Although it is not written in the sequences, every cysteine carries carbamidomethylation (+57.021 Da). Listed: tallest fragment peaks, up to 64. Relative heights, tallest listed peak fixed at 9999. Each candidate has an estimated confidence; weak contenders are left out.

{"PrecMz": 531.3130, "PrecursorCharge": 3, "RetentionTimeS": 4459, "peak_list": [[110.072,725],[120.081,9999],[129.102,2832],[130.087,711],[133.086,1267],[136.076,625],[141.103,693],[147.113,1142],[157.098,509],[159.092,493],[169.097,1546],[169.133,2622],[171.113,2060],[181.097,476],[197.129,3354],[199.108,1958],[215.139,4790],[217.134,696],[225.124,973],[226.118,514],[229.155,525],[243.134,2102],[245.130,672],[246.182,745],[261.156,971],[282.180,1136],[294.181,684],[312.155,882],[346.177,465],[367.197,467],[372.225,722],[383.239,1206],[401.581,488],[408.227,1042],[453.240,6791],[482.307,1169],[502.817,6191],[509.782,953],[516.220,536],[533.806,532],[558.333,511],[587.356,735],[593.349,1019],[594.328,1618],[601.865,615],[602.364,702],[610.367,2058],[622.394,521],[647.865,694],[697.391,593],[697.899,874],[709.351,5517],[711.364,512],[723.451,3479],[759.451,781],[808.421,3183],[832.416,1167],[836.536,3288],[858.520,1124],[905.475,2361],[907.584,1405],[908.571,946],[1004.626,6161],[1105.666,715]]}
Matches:
1) ELFPTPALLQVHVK | 99%
Modified residues: none; Calculated monoisotopic mass: 1590.9134 Da; Bond coverage: 11 of 13; Taxon: Homo sapiens; Order not shown by the fragments: E1-L2, P6-A7
What each peak is:
- F immonium, 120.081
- y9++, 502.817
- y9, 1004.626
- a2, 215.139
- y6, 723.451
- y7, 836.536
- y1-H2O, 129.102
- b2, 243.134
- PT-CO internal, 171.113
- y5, 610.367
- PT internal, 199.108
- PA internal, 169.097
- y3, 383.239
- y4, 482.307
- y1, 147.113
- PAL internal, 282.180
- b2-H2O, 225.124
- y2, 246.182
- H immonium, 110.072
- y10, 1105.666
- y1-NH3, 130.087
- y11++ isotope, 602.364
- FP-CO internal, 217.134
- PA-CO internal, 141.103
- FP internal, 245.130
- y11++, 601.865
- y2-NH3, 229.155
- PALLQV internal, 622.394
- y11+++, 401.581
- PT-H2O internal, 181.097
- PTPA internal, 367.197
- FPT internal, 346.177

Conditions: Taxon: Homo sapiens. The sample: strain: U2OS; treatment: untreated; time: 0 h; extract: His10-SUMO-2 conjugate purification (denaturing). The proteins had been digested by trypsin. The technique used to fragment the peptides was HCD.